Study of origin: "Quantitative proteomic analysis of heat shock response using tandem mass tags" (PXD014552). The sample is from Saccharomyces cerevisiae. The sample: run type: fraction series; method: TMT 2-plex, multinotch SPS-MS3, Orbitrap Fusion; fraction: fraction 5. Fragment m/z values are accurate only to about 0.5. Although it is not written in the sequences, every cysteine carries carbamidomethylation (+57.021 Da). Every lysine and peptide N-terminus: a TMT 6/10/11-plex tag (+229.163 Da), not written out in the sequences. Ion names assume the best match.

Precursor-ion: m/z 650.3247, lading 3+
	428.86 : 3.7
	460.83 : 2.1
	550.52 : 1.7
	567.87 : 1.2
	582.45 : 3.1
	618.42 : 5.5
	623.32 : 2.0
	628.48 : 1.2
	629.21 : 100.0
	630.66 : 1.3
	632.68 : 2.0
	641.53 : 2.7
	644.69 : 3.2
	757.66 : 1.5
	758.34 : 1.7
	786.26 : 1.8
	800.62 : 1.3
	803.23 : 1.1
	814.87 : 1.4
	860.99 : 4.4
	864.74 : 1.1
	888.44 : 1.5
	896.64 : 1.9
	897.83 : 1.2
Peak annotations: no assignments
Assignment: unidentified
Neutral mass: 1947.952 Da